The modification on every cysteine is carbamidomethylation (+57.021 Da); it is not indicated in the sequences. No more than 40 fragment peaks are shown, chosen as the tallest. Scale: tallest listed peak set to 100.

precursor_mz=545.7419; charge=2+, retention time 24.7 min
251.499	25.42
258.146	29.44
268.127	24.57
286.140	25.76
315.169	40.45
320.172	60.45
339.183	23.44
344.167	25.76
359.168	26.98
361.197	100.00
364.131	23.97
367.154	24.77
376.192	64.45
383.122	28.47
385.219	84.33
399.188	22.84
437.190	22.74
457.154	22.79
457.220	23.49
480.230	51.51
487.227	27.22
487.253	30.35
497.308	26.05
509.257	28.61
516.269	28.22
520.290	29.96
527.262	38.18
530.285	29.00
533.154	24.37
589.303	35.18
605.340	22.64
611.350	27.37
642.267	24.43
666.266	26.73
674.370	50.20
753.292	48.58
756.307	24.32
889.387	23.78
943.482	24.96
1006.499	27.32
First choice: SLHSGCNMGK (prob. 80%)
Neutral mass: 1089.469 Da
Ions assigned: b3-H2O (320.172) | b6 (642.267) | y6 (666.266) | y7 (753.292) | b7 (756.307)

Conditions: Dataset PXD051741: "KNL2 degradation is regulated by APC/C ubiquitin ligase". The sample was prepared from Arabidopsis thaliana. Recorded for this sample: extract: IgG bead affinity purification, in-gel tryptic digest. Protease: trypsin. Spectra were acquired on maXis.